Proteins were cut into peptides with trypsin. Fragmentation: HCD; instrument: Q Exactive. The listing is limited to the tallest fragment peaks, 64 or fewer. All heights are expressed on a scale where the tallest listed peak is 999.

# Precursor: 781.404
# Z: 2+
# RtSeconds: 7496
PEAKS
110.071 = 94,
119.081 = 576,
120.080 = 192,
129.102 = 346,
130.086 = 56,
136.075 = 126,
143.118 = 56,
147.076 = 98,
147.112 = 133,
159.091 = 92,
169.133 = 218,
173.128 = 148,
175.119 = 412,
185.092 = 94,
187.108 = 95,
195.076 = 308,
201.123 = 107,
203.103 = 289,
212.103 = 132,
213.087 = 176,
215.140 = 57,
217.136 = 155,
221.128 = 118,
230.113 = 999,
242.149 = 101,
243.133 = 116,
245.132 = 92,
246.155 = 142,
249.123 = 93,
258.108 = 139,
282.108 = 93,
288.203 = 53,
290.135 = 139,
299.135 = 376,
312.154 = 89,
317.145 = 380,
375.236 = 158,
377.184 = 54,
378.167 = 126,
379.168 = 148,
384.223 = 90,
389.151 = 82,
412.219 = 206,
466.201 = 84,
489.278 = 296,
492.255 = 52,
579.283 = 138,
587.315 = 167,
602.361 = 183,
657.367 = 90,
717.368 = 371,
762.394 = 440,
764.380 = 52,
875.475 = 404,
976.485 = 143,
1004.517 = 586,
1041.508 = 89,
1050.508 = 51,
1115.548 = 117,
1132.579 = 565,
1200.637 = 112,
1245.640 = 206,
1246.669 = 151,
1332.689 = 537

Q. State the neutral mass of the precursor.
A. Result 1560.793 Da; calc: (m/z − 1.00728) × 2.

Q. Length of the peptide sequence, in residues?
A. A total of 13 residues.

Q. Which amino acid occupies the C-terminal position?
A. Arginine, i.e. R.

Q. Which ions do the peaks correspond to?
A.
y1 +R 175.119
y2 +I 288.203
y3 +S 375.236
y4 +N 489.278
y5 +I 602.361
y6 +C[Carbamidomethyl] 762.394
y7 +L 875.475
y8 +E 1004.517
y9 +Q 1132.579
y11 +SL 1332.689
b2 +TQ 230.113
b3 +S 317.145
y9-NH3 1115.548
b2-H2O 212.103
b2-NH3 213.087
b3-H2O 299.135
b4-H2O 412.219
int SL-CO 173.128
int SL 201.123
int EL-CO 215.140
int LQ 242.149
int EL 243.133
int QE 258.108

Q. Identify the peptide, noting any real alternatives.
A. TQSLQELC[Carbamidomethyl]INSIR - 99%